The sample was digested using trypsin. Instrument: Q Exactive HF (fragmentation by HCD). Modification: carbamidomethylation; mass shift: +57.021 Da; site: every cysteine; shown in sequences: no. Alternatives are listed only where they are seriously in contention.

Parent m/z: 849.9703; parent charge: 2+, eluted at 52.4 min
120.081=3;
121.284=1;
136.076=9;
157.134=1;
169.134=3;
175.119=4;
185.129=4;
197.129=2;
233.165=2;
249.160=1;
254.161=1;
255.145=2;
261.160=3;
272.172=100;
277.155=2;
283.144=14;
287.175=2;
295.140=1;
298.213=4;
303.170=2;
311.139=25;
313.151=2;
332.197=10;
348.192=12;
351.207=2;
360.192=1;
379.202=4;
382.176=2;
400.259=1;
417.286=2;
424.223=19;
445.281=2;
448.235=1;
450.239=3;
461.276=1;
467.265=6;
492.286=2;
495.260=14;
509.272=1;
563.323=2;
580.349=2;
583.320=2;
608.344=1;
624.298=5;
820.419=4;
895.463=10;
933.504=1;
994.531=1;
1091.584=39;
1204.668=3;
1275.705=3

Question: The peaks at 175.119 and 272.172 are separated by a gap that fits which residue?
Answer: A gap of 97.053 fits proline (P), residue mass 97.053.

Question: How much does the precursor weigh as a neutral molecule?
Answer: (m/z − 1.00728) × 2 = 1697.926 Da.

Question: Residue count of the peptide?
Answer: It contains 15 residues.

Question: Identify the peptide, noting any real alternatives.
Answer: {"YFIALPVPSQPVDPR": 0.99}

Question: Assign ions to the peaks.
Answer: 175.119 (y1+), 272.172 (y2+), 583.320 (y5+), 895.463 (y8+), 448.235 (y8++), 994.531 (y9+), 1091.584 (y10+), 1204.668 (y11+), 1275.705 (y12+), 311.139 (b2+), 424.223 (b3+), 495.260 (b4+), 608.344 (b5+), 254.161 (y2-H2O+), 255.145 (y2-NH3+), 283.144 (a2+), 467.265 (a4+), 580.349 (a5+), 157.134 (int IA-CO), 169.134 (int PV-CO), 185.129 (int IA), 197.129 (int PV), 233.165 (int FI-CO), 261.160 (int FI), 295.140 (int PSQ-H2O), 298.213 (int IAL), 313.151 (int PSQ), 332.197 (int FIA), 445.281 (int FIAL), 509.272 (int PVPSQ), 624.298 (int PSQPVD), 120.081 (imm F), 136.076 (imm Y)

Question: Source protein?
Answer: Alpha-amylase/trypsin inhibitor CM3 (P17314, Triticum aestivum), residues 101 to 115 (not unique: other genes encoding it, 12).